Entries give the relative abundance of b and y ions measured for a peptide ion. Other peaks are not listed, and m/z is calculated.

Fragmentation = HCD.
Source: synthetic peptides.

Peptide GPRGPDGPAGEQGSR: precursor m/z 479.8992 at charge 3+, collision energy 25
155.081=4.0% <b2+>
175.119=2.0% <y1+>
224.119=4.0% <y4++>
262.151=2.0% <y2+>
288.640=2.0% <y5++>
290.646=3.0% <b6++>
311.183=2.0% <b3+>
317.151=6.0% <y6++>
319.156=4.0% <b7++>
319.172=24.0% <y3+>
367.683=37.0% <b8++>
401.196=44.0% <y8++>
403.201=39.0% <b9++>
429.707=14.0% <y9++>
431.712=12.0% <b10++>
447.231=42.0% <y4+>
487.220=7.0% <y10++>
496.233=14.0% <b11++>
560.263=5.0% <b12++>
564.257=1.0% <y12++>
576.274=21.0% <y5+>
580.284=23.0% <b6+>
633.295=100.0% <y6+>
637.305=57.0% <b7+>
642.308=2.0% <y13++>
704.332=40.0% <y7+>
801.385=3.0% <y8+>
805.395=11.0% <b9+>
858.406=2.0% <y9+>
862.417=5.0% <b10+>
973.433=1.0% <y10+>
991.459=2.0% <b11+>

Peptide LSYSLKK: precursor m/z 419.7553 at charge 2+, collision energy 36
147.113=34.0% <y1+>
201.123=39.0% <b2+>
275.208=100.0% <y2+>
319.697=3.0% <y5++>
363.213=3.0% <y6++>
364.187=3.0% <b3+>
388.292=30.0% <y3+>
451.219=7.0% <b4+>
475.324=68.0% <y4+>
638.387=49.0% <y5+>
725.419=100.0% <y6+>

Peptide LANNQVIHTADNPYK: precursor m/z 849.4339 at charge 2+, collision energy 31
147.113=15.0% <y1+>
185.128=14.0% <b2+>
299.171=11.0% <b3+>
310.176=11.0% <y2+>
407.229=54.0% <y3+>
413.214=15.0% <b4+>
473.225=2.0% <y8++>
521.272=55.0% <y4+>
541.273=23.0% <b5+>
579.301=2.0% <y10++>
589.302=3.0% <b11++>
636.299=14.0% <y5+>
640.341=17.0% <b6+>
643.330=3.0% <y11++>
646.323=12.0% <b12++>
700.352=12.0% <y12++>
707.336=22.0% <y6+>
753.425=7.0% <b7+>
757.373=29.0% <y13++>
792.892=17.0% <y14++>
808.384=51.0% <y7+>
890.484=17.0% <b8+>
945.442=100.0% <y8+>
991.532=9.0% <b9+>
1058.526=88.0% <y9+>
1062.569=3.0% <b10+>
1157.595=41.0% <y10+>
1177.596=26.0% <b11+>
1285.654=14.0% <y11+>
1291.639=35.0% <b12+>
1399.696=6.0% <y12+>

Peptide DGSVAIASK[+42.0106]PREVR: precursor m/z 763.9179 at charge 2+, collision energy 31
175.119=12.0% <y1+>
260.088=7.0% <b3+>
274.187=27.0% <y2+>
359.156=4.0% <b4+>
403.230=2.0% <y3+>
430.193=10.0% <b5+>
457.264=2.0% <y7++>
492.783=2.0% <y8++>
543.277=2.0% <b6+>
549.325=2.0% <y9++>
584.844=3.0% <y10++>
614.314=2.0% <b7+>
634.378=2.0% <y11++>
656.384=4.0% <y5+>
706.404=100.0% <y13++>
913.521=3.0% <y7+>
984.559=6.0% <y8+>
1097.643=3.0% <y9+>
1168.680=4.0% <y10+>
1253.648=18.0% <b12+>
1352.717=6.0% <b13+>

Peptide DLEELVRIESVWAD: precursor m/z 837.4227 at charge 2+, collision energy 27
134.045=8.2% <y1+>
205.082=14.1% <y2+>
229.118=8.2% <b2+>
358.161=7.1% <b3+>
391.161=45.9% <y3+>
487.203=5.9% <b4+>
490.230=2.4% <y4+>
549.295=7.1% <b9++>
577.262=2.4% <y5+>
592.812=5.9% <b10++>
600.288=4.7% <b5+>
699.356=2.4% <b6+>
735.385=21.2% <b12++>
770.904=11.8% <b13++>
855.457=11.8% <b7+>
968.541=5.9% <b8+>
975.489=8.2% <y8+>
1074.558=7.1% <y9+>
1097.584=25.9% <b9+>
1184.616=16.5% <b10+>
1187.642=5.9% <y10+>
1283.684=100.0% <b11+>
1316.684=4.7% <y11+>
1469.763=12.9% <b12+>

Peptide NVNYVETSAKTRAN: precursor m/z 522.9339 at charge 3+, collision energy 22
214.119=18.0% <b2+>
328.162=2.0% <b3+>
424.733=1.0% <y8++>
489.254=4.0% <y9++>
538.788=8.0% <y10++>
620.320=13.0% <y11++>
677.341=100.0% <y12++>
726.876=3.0% <y13++>